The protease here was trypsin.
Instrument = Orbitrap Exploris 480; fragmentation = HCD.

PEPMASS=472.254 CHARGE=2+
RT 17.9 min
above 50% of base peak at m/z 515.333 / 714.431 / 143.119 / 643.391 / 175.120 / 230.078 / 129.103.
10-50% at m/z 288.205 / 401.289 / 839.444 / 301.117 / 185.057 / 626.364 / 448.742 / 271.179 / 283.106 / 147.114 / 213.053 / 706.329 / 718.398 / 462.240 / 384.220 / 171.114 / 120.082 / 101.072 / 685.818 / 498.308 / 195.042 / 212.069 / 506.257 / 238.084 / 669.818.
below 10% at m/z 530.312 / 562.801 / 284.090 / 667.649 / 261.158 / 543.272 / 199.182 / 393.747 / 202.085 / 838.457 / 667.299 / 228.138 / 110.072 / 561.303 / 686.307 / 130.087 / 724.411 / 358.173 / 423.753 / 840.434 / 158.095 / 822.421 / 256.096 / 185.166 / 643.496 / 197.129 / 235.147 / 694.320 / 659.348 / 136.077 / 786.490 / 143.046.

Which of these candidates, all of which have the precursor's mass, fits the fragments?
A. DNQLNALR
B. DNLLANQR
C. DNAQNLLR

C
Series b and y, matched ions: 4 for A, 3 for B and 8 for C.

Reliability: near certain
Fragment assignments:
* 175.120 = y(1)
* 288.205 = y(2)
* 401.289 = y(3)
* 515.333 = y(4)
* 643.391 = y(5)
* 714.431 = y(6)
* 230.078 = b(2)
* 301.117 = b(3)
* 158.095 = y(1)-NH3
* 271.179 = y(2)-NH3
* 498.308 = y(4)-NH3
* 626.364 = y(5)-NH3
* 212.069 = b(2)-H2O
* 213.053 = b(2)-NH3
* 283.106 = b(3)-H2O
* 284.090 = b(3)-NH3
* 202.085 = a(2)
* 228.138 = int NL
* 101.072 = immonium Q